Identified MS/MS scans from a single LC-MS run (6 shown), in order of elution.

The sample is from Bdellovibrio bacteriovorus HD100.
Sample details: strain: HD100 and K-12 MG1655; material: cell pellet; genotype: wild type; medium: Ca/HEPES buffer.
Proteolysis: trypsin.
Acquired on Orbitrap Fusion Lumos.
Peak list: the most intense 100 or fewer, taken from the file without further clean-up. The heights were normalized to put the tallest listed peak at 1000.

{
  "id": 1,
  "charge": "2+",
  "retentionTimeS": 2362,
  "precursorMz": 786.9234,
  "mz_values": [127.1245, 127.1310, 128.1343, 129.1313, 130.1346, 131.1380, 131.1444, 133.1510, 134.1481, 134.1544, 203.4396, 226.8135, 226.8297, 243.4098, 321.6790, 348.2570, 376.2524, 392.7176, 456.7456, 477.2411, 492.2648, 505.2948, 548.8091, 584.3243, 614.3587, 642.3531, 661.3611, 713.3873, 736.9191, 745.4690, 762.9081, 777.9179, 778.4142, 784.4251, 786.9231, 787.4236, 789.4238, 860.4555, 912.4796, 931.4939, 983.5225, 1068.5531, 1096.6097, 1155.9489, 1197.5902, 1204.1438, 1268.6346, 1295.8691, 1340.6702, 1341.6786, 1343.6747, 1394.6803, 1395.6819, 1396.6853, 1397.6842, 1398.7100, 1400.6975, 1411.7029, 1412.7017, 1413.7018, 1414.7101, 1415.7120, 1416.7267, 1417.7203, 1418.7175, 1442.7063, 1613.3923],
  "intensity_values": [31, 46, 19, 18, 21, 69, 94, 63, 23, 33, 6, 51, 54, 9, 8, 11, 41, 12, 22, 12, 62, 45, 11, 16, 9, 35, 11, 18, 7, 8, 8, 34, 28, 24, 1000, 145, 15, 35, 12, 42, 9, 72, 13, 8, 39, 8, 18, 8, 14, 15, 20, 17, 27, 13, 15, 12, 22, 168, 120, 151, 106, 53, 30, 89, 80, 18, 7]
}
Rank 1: (+304.21)-AEHAAQALASGSR
Estimated confidence: 99%
Competing matches: -
Annotated peaks: reporter at 127.1245; reporter at 127.1310; reporter at 128.1343; reporter at 129.1313; reporter at 130.1346; reporter at 131.1380; reporter at 131.1444; reporter at 133.1510; reporter at 134.1481; reporter at 134.1544; a1 at 348.2570; b1 at 376.2524; b6++ at 456.7456; y5 at 477.2411; b7++ at 492.2648; b2 at 505.2948; b8++ at 548.8091; b9++ at 584.3243; a3 at 614.3587; b3 at 642.3531; y7 at 661.3611; b4 at 713.3873; precursor-H2O++ at 777.9179; precursor-H2O++ 13C at 778.4142; b5 at 784.4251; precursor++ at 786.9231; precursor++ 13C at 787.4236; y8 at 789.4238; y9 at 860.4555; b6 at 912.4796; y10 at 931.4939; b7 at 983.5225; y11 at 1068.5531; b8 at 1096.6097; y12 at 1197.5902

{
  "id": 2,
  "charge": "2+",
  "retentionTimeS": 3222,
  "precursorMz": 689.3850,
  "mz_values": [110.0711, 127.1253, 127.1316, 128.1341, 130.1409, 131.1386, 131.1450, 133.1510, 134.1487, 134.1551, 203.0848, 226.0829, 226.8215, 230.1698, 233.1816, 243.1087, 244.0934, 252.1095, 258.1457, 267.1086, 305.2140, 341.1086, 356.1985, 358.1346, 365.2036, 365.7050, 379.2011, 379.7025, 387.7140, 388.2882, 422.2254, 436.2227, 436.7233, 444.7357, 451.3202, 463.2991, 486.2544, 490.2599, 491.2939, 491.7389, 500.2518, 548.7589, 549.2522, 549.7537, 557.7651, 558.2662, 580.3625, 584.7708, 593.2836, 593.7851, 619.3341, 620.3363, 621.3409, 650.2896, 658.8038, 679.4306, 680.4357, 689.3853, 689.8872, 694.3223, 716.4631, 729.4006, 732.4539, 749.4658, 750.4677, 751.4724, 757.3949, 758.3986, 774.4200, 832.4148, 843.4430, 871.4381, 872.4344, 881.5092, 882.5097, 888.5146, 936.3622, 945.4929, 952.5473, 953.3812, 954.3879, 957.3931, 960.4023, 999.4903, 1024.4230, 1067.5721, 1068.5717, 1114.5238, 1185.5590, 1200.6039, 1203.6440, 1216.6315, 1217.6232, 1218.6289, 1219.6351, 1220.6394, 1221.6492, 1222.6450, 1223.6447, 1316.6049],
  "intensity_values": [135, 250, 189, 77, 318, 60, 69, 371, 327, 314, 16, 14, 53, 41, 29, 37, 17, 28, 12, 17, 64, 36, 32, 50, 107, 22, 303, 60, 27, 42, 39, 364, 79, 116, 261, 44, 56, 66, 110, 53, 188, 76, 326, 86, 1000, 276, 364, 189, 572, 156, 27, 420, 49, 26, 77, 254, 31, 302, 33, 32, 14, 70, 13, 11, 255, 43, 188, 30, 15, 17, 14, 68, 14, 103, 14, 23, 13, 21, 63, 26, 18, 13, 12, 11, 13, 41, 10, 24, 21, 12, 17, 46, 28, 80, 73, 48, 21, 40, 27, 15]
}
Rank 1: (+304.21)-QLGLGDTVDR
Estimated confidence: 90%
Competing matches: -
Annotated peaks: reporter at 127.1253; reporter at 127.1316; reporter at 128.1341; reporter at 130.1409; reporter at 131.1386; reporter at 131.1450; reporter at 133.1510; reporter at 134.1487; reporter at 134.1551; whole tag at 305.2140; y7-H2O++ at 379.2011; y7-H2O++ 13C at 379.7025; y4 at 490.2599; precursor++ at 689.3853; precursor++ 13C at 689.8872; b4 at 716.4631; y7-H2O at 757.3949; y7-H2O 13C at 758.3986; y8 at 832.4148; b6 at 888.5146; y9 at 945.4929; b9 at 1203.6440
Further peaks fit a co-eluting peptide: (+304.21)-WEHNQDAMAVEK(+304.21) [z=3] - y1 at 451.3202; y2 at 580.3625; b2 at 620.3363; y3 at 679.4306; y4 at 750.4677; b4 at 871.4381; y5 at 881.5092; y6 at 952.5473; b5 at 999.4903; y7 at 1067.5721; b6 at 1114.5238; b7 at 1185.5590; b8 at 1316.6049

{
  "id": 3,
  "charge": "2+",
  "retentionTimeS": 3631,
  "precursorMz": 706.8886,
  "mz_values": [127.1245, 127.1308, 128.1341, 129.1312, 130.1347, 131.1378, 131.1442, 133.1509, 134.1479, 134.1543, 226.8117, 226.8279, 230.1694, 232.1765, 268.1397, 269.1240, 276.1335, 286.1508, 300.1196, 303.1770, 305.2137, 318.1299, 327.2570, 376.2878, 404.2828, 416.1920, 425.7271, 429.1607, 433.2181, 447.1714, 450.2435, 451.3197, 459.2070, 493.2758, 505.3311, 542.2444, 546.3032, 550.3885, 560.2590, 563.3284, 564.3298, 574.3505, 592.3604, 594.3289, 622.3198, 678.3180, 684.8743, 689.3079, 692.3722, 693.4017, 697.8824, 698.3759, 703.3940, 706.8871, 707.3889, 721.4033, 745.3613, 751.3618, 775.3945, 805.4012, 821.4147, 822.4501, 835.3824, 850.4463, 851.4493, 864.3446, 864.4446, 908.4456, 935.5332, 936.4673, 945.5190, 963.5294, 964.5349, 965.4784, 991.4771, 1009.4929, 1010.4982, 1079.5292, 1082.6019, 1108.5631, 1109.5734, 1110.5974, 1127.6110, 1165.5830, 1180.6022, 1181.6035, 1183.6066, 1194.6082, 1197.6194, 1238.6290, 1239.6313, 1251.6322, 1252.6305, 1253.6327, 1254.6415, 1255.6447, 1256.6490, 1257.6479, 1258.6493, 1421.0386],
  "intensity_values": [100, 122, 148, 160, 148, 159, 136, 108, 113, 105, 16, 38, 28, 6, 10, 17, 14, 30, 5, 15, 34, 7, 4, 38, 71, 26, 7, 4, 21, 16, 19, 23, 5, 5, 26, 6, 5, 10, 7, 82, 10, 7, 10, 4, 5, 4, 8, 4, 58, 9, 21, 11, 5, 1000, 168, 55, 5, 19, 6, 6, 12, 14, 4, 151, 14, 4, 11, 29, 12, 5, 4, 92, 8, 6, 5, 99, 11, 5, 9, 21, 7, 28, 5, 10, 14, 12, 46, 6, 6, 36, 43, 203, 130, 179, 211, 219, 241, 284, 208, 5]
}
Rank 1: (+304.21)-VTSEELFQR
Estimated confidence: 99%
Competing matches: -
Annotated peaks: reporter at 127.1245; reporter at 127.1308; reporter at 128.1341; reporter at 129.1312; reporter at 130.1347; reporter at 131.1378; reporter at 131.1442; reporter at 133.1509; reporter at 134.1479; reporter at 134.1543; y2-NH3 at 286.1508; internal-TSE-H2O at 300.1196; y2 at 303.1770; whole tag at 305.2137; internal-TSE at 318.1299; a1 at 376.2878; b1 at 404.2828; y3-NH3 at 433.2181; internal-TSEE at 447.1714; y3 at 450.2435; internal-SEEL at 459.2070; b2 at 505.3311; y4-NH3 at 546.3032; y4 at 563.3284; y4 13C at 564.3298; b3-H2O at 574.3505; b3 at 592.3604; y5 at 692.3722; precursor-H2O++ at 697.8824; b4-H2O at 703.3940; precursor++ at 706.8871; precursor++ 13C at 707.3889; b4 at 721.4033; y6 at 821.4147; a5 at 822.4501; b5 at 850.4463; b5 13C at 851.4493; y7 at 908.4456; a6 at 935.5332; b6-H2O at 945.5190; b6 at 963.5294; b6 13C at 964.5349; y8-H2O at 991.4771; y8 at 1009.4929; y8 13C at 1010.4982; a7 at 1082.6019; b7 at 1110.5974

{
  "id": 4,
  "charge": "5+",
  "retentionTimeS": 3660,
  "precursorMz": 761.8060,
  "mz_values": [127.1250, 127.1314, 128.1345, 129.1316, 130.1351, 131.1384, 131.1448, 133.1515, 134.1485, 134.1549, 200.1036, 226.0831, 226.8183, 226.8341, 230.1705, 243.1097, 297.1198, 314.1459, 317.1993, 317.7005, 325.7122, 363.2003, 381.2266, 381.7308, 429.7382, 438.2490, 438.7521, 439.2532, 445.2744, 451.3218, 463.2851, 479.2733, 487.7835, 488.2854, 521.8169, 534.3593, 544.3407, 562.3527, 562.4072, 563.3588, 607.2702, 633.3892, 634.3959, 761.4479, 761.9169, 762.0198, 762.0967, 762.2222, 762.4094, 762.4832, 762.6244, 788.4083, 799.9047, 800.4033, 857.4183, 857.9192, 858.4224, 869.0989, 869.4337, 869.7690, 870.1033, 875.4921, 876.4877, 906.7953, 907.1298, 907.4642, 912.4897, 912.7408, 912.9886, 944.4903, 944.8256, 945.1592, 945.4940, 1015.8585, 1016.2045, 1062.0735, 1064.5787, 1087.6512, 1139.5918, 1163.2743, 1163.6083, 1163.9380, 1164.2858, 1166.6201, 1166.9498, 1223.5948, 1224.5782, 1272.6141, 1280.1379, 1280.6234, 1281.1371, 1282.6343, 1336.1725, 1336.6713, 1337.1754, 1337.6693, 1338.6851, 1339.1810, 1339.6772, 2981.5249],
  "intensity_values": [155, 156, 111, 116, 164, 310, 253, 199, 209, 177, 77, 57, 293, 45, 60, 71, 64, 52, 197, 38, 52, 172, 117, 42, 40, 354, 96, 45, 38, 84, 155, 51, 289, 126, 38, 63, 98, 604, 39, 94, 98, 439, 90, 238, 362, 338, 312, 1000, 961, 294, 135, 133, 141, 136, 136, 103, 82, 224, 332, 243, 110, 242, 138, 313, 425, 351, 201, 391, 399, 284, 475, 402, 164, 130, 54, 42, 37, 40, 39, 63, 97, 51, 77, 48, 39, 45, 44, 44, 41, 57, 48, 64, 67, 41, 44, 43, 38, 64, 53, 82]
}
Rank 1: (+304.21)-ASVAQNVILNETK(+304.21)DDATGNK(+304.21)TDEDSTR
Estimated confidence: 90%
Competing matches: -
Annotated peaks: reporter at 127.1250; reporter at 127.1314; reporter at 128.1345; reporter at 129.1316; reporter at 130.1351; reporter at 131.1384; reporter at 131.1448; reporter at 133.1515; reporter at 134.1485; reporter at 134.1549; internal-AQ at 200.1036; internal-QN at 243.1097; internal-AQN at 314.1459; y3 at 363.2003; b2-H2O at 445.2744; b2 at 463.2851; a3 at 534.3593; b3-H2O at 544.3407; b3 at 562.3527; b3 13C at 563.3588; y5 at 607.2702; b4 at 633.3892; b4 13C at 634.3959; y12++ at 799.9047; y12++ 13C at 800.4033; y13++ at 857.4183; y13++ 13C at 857.9192; y13++ 13C2 at 858.4224; y18+++ at 869.0989; y18+++ 13C at 869.4337; y18+++ 13C2 at 869.7690; y18+++ 13C3 at 870.1033; b6 at 875.4921; b6 13C at 876.4877; y19+++ at 906.7953; y19+++ 13C at 907.1298; y19+++ 13C2 at 907.4642; y20+++ at 944.4903; y20+++ 13C at 944.8256; y20+++ 13C2 at 945.1592; y20+++ 13C3 at 945.4940; b8 at 1087.6512

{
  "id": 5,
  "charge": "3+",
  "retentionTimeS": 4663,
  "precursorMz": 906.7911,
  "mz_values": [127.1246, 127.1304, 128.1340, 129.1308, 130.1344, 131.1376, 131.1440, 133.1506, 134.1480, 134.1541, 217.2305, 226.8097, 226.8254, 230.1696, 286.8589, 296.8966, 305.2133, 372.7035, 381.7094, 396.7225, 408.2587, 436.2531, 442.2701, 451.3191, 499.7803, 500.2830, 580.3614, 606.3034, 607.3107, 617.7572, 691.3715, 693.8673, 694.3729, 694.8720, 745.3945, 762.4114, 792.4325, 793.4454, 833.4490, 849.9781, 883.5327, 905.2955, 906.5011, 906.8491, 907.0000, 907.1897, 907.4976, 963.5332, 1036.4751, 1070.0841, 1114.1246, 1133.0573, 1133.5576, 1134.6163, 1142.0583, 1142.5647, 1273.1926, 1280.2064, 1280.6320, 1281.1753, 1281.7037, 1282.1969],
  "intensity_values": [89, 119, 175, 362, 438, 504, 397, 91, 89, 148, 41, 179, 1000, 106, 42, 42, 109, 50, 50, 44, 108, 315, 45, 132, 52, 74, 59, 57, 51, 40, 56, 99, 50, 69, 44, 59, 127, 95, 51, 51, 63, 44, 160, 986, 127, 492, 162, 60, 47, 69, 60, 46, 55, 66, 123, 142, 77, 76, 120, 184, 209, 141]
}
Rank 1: (+304.21)-MPASAAEQESWIDDFK(+304.21)ER
Estimated confidence: 90%
Competing matches: -
Annotated peaks: reporter at 127.1246; reporter at 127.1304; reporter at 128.1340; reporter at 129.1308; reporter at 130.1344; reporter at 131.1376; reporter at 131.1440; reporter at 133.1506; reporter at 134.1480; reporter at 134.1541; whole tag at 305.2133; a1 at 408.2587; b1 at 436.2531; y4++ at 442.2701; y5++ at 499.7803; b4 at 691.3715; b5 at 762.4114; b6 at 833.4490; y4 at 883.5327; y17-H2O++ at 1133.0573; y17-H2O++ 13C at 1133.5576; y17++ at 1142.0583; y17++ 13C at 1142.5647

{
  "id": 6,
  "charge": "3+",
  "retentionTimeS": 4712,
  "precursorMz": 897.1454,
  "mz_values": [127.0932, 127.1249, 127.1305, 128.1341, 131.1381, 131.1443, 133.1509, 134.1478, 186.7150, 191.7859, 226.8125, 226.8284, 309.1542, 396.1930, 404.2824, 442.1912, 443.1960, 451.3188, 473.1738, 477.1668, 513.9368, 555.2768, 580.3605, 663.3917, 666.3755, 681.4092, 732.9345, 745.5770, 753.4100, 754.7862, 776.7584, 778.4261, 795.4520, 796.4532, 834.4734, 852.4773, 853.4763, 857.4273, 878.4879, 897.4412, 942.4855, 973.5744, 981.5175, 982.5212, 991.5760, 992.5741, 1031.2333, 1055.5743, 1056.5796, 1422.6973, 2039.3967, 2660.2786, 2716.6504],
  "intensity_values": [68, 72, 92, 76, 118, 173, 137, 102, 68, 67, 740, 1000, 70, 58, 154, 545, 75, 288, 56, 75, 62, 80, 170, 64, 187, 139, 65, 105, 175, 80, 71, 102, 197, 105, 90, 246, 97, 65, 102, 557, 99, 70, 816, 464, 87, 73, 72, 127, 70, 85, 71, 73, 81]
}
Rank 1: (+304.21)-VFDSVEPTQDIVIM(+15.99)NTEK(+304.21)
Estimated confidence: 99%
Competing matches: -
Annotated peaks: reporter at 127.1249; reporter at 127.1305; reporter at 128.1341; reporter at 131.1381; reporter at 131.1443; reporter at 133.1509; reporter at 134.1478; b1 at 404.2824; internal-PTQD at 442.1912; internal-PTQD 13C at 443.1960; y1 at 451.3188; internal-PTQDI at 555.2768; y2 at 580.3605; y3-H2O at 663.3917; b3 at 666.3755; y3 at 681.4092; b4 at 753.4100; y4-NH3 at 778.4261; y4 at 795.4520; y4 13C at 796.4532; b5-H2O at 834.4734; b5 at 852.4773; b5 13C at 853.4763; y5-CH4SO at 878.4879; y5 at 942.4855; b6 at 981.5175; b6 13C at 982.5212; y6-CH4SO at 991.5760; y6-CH4SO 13C at 992.5741; y6 at 1055.5743; y6 13C at 1056.5796; b10 at 1422.6973